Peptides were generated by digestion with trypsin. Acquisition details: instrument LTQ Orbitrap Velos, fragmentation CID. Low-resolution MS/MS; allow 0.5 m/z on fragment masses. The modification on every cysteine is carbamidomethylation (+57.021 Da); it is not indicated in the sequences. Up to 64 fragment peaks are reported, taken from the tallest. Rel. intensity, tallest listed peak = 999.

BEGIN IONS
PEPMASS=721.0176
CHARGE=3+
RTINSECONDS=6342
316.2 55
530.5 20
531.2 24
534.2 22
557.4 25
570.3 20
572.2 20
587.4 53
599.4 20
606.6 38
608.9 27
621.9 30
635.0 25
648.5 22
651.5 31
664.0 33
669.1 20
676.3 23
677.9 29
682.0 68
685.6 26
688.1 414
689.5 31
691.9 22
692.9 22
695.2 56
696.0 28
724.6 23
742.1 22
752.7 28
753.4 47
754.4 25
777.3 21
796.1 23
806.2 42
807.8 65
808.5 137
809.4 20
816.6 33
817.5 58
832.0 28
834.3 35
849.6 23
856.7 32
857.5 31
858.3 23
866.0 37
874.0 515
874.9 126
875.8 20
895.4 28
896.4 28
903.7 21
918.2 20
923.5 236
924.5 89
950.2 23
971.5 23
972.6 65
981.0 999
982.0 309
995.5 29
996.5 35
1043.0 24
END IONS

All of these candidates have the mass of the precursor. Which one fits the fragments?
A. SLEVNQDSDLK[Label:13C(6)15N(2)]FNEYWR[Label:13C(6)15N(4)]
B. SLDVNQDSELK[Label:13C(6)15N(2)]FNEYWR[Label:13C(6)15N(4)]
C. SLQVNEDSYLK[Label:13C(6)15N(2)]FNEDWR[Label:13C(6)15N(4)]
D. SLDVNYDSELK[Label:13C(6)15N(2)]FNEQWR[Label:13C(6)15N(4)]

SLDVNQDSELK[Label:13C(6)15N(2)]FNEYWR[Label:13C(6)15N(4)], option B.

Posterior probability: 0.99
Fragment matches:
y15++: 981.0
y13++: 874.0
y14++: 923.5
b3: 316.2
y8++: 587.4
y3: 534.2
y5: 777.3